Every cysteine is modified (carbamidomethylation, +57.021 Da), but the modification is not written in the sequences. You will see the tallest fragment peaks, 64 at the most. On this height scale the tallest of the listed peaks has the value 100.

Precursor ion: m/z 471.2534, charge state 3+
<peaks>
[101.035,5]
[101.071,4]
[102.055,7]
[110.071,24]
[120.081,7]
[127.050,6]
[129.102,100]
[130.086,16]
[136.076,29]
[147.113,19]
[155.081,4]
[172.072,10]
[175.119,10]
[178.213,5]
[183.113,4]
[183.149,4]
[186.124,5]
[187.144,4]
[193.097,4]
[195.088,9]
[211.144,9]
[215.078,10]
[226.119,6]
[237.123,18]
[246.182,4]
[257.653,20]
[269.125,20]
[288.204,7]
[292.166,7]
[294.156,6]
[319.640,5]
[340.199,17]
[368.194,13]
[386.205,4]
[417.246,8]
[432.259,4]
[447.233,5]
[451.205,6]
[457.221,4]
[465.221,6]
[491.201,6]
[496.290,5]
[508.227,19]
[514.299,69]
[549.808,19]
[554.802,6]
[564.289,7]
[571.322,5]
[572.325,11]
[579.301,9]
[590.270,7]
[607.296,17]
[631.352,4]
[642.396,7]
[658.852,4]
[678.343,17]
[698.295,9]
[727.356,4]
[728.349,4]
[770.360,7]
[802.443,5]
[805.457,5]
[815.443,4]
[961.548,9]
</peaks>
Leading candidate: (ac)-GN(deam)VHGVYKPGNVK (0.90)
PTMs: acetylation on the N-terminus and deamidation on N2 | Elemental formula: C63H98N18O19 | Calculated mass: 1410.7256 Da | Precursor error: +9.1 ppm | Matched intensity: 57% | Precursor neutral mass: 1410.738 Da | Order not shown by the fragments: G1-V3, G5-V6, G10-N11
What each peak is:
110.071 Imm-H
129.102 y1-H2O
130.086 y1-NH3
136.076 Imm-Y
147.113 y1
155.081 PG internal
172.072 GN internal
195.088 HG internal
246.182 y2
257.653 y5 2+
269.125 PGN internal
292.166 YK internal
294.156 VHG internal
368.194 PGNV internal
417.246 y4
457.221 HGVY internal
514.299 y5
549.808 y10 2+
642.396 y6
805.457 y7
961.548 y9

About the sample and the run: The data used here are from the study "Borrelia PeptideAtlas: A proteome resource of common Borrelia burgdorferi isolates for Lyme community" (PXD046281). Organism: Borreliella burgdorferi. Recorded for this sample: run type: fraction series; strain: B31-5A4; extract: total proteome, high pH reversed-phase fractionation; fraction: fraction 12.